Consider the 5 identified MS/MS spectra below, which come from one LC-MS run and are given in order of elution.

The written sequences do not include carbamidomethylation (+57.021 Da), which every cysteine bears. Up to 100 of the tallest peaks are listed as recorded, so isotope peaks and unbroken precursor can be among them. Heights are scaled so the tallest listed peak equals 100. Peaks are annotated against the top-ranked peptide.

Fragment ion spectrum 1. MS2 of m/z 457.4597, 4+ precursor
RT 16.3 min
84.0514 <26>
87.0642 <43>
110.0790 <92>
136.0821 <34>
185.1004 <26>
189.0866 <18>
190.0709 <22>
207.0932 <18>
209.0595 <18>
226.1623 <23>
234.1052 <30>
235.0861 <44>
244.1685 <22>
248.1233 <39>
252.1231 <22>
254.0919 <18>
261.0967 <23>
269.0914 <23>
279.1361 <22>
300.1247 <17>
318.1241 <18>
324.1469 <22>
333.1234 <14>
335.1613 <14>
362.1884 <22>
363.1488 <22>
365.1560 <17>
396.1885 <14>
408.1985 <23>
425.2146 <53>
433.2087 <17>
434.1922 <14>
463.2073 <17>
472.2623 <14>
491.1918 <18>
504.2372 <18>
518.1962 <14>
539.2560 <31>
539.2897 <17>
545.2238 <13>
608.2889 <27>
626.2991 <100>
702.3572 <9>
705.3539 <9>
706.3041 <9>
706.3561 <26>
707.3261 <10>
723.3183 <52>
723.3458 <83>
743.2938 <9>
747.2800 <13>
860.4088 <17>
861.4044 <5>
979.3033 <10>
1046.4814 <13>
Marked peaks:
y3+ +YSR	425.2146
y4+ +N	539.2560
y5+ +S	626.2991
y6+ +P	723.3458
y7+ +H	860.4088
y8+ +W	1046.4814
y5-H2O+	608.2889
y6-NH3+	706.3041
y7+ isotope	861.4044
Sequence: NSEQNHAWHPSNYSR, 0.90
Molecular formula: C77H107N27O26 | Intensity explained: 25%

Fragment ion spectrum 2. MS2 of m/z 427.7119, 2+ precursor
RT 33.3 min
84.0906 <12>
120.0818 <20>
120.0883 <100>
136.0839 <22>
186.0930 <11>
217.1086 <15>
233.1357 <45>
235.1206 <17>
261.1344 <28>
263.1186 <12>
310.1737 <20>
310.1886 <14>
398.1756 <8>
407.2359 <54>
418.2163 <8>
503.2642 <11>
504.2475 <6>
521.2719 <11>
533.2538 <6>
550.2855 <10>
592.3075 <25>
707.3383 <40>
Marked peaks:
y2+ +YK	310.1737
y3+ +P	407.2359
y4+ +N	521.2719
y4++	261.1344
y5+ +A	592.3075
y6+ +D	707.3383
y4-H2O+	503.2642
y4-NH3+	504.2475
Imm-F	120.0818
Sequence: FDANPYK, 0.99
Molecular formula: C40H55N9O12 | Intensity explained: 43%

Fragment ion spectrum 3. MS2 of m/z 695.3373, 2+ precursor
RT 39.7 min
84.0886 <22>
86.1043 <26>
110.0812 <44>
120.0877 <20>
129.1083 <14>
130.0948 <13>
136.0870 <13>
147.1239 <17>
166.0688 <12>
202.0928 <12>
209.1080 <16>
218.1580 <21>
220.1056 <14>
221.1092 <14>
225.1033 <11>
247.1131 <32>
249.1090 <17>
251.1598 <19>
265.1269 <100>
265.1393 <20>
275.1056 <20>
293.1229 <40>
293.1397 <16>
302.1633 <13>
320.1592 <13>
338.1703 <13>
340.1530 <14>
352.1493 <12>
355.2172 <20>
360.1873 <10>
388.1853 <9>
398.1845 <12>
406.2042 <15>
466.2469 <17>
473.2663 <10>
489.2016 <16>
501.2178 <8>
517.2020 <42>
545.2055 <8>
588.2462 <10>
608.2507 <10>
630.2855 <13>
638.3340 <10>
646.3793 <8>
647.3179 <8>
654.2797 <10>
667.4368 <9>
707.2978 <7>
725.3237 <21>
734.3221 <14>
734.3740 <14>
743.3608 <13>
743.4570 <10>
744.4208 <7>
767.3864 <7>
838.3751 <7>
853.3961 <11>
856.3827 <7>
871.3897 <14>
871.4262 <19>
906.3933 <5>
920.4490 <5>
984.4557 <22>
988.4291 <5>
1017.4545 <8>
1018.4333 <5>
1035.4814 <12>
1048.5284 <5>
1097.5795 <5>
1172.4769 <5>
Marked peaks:
y3+ +HAK	355.2172
y5+ +YE	647.3179
y7+ +HS	871.3897
y9+ +II	1097.5795
b3+ +EYI	406.2042
b6+ +IHS	743.3608
b8+ +YE	1035.4814
y4-H2O+	466.2469
y5-NH3+	630.2855
y7-H2O+	853.3961
b2-H2O+	275.1056
b3-H2O+	388.1853
b5-H2O+	638.3340
b8-H2O+	1017.4545
Sequence: EYIIHSYEHAK, 0.90
Molecular formula: C64H92N16O19 | Intensity explained: 16%

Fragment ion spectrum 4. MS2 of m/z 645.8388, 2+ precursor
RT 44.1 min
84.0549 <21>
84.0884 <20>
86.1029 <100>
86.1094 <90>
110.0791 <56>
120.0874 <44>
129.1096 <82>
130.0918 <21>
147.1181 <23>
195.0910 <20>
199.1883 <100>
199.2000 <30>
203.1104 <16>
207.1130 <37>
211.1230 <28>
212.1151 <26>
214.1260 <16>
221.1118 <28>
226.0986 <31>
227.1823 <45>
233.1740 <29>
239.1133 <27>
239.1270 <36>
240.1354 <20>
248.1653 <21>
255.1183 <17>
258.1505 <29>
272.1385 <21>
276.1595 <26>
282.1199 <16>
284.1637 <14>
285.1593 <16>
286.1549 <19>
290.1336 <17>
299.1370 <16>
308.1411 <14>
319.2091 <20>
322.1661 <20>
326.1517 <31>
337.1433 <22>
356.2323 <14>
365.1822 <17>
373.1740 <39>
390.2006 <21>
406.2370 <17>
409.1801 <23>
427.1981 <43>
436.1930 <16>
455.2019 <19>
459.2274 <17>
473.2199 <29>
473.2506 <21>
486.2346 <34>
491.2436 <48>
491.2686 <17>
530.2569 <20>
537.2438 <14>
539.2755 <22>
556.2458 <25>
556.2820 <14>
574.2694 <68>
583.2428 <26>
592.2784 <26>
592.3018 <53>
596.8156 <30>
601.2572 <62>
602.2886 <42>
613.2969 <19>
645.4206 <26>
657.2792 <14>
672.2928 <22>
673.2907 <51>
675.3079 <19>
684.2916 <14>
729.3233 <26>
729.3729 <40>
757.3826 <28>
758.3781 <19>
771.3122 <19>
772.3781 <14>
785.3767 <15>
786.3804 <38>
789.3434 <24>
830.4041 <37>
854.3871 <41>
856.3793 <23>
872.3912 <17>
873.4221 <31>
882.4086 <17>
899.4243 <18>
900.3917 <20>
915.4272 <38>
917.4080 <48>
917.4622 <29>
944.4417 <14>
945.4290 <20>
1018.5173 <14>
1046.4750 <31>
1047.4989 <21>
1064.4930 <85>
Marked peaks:
y2+ +EK	276.1595
y3+ +N	390.2006
y4+ +T	491.2436
y5+ +T	592.3018
y6++ +H	365.1822
y7+ +T	830.4041
y8++ +S	459.2274
y9+ +F	1064.4930
y2-H2O+	258.1505
y3-NH3+	373.1740
y8-H2O+	899.4243
y8-NH3+	900.3917
y9-H2O+	1046.4750
y9-NH3+	1047.4989
b3-H2O+	356.2323
Sequence: ILFSTHTTNEK, 0.90
Molecular formula: C57H91N15O19 | Intensity explained: 16%

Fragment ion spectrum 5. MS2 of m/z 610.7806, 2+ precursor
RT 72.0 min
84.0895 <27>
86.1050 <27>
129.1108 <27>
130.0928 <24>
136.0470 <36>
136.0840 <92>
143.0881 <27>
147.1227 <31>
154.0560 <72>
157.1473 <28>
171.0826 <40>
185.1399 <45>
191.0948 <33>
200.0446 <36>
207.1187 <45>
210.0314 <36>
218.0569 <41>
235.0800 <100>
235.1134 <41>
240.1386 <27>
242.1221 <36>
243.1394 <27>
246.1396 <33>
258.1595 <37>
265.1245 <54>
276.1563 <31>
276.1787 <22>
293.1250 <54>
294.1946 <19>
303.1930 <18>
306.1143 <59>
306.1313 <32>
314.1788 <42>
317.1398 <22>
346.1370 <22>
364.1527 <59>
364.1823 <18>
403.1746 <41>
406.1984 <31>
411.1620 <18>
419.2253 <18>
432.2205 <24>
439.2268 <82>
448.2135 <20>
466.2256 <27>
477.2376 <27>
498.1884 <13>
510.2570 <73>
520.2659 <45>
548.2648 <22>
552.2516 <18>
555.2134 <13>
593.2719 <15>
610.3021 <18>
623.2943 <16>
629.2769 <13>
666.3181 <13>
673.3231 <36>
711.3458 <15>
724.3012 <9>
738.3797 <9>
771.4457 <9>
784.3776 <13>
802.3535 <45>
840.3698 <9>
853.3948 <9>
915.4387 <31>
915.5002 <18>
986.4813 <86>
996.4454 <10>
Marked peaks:
y2+ +EK	276.1563
y3+ +Y	439.2268
y4+ +A	510.2570
y5+ +Y	673.3231
y6+ +E	802.3535
y7+ +L	915.4387
y8+ +A	986.4813
b2+ +SM[Oxidation]	235.0800
b3+ +A	306.1143
Sequence: SM[Oxidation]ALEYAYEK, 0.99
Molecular formula: C54H81N11O19S | Intensity explained: 24%

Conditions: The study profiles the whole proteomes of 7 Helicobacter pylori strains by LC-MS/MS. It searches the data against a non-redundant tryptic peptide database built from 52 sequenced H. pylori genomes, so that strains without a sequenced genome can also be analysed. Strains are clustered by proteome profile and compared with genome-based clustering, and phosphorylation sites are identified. Sample conditions: organism: Helicobacter pylori. The digestion used trypsin.